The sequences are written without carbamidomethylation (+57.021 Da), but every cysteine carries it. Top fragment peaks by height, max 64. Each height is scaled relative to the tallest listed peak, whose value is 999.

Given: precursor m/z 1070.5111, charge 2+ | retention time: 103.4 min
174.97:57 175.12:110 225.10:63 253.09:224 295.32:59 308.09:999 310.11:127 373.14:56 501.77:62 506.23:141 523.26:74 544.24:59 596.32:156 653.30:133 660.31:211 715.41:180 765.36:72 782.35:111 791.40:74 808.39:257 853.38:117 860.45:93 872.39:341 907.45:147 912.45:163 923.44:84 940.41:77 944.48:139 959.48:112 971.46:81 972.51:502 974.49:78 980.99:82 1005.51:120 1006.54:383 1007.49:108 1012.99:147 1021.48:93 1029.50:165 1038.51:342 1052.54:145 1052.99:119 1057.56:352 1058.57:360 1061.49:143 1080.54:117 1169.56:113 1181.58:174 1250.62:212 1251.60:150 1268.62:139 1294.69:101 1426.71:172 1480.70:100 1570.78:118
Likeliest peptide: DHGPVFEASTKVPDHTM(+15.99)QK
Conf.: 99%
Explained intensity: 43%; Bond coverage: 12 of 18; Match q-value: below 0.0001; Source protein: Cellular retinaldehyde-binding protein b (rlbp1b, Q6P027); Precursor neutral mass: 2139.008 Da; Stretches of unproven order: P4-V5, T10-K11, P13-D14, T16-K19
Labelled peaks:
a2 225.10
b2 253.09
b3 310.11
b5 506.23
y4 523.26
y5-CH4SO 596.32
b6 653.30
y5 660.31
b7 782.35
y7-CH4SO 808.39
b8 853.38
y7 872.39
y16-NH3++ 907.45
b9 940.41
y17++ 944.48
y8 971.46
y18-CH4SO++ 980.99
y18++ 1012.99
precursor-CH4SO++ 1038.51
precursor-H2O++ 1061.49
b11 1169.56
b12-H2O 1250.62
b12-NH3 1251.60
b12 1268.62
b14 1480.70
y14-CH4SO 1570.78

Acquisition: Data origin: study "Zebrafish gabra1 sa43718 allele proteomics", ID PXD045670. Sample source (organism): Danio rerio. Peptides were generated by digestion with trypsin. The peptides were measured on Q Exactive.